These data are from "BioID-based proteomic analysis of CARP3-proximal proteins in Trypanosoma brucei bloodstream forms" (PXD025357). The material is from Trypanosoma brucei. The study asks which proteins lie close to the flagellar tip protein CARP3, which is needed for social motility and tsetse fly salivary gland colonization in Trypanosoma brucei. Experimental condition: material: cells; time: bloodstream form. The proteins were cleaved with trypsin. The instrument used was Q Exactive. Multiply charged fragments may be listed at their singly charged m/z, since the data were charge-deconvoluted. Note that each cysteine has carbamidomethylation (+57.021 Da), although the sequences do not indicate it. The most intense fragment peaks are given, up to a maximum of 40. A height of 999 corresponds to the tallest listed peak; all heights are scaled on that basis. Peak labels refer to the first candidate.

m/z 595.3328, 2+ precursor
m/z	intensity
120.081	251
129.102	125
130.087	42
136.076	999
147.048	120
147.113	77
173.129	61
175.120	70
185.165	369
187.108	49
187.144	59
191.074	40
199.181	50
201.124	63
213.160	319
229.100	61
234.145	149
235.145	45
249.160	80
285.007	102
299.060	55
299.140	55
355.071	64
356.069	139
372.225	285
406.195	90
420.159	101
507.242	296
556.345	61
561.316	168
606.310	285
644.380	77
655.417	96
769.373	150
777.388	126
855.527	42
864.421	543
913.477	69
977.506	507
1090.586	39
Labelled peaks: 175.120 is y1, 561.316 is y4, 777.388 is y6, 864.421 is y7, 977.506 is y8, 1090.586 is y9, 213.160 is b2, 185.165 is a2
Sequence: VLISTDLWSR (high)
Monoisotopic mass: 1188.6503 Da
Precursor mass error: +0.7 ppm
Intensity explained: 34%
Cleavages seen: 6 of 9
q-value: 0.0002
From protein: Probable eukaryotic initiation factor 4A (Tb11.12.0011, Q384F2)
Order taken from the database: T5-D6, L7-S9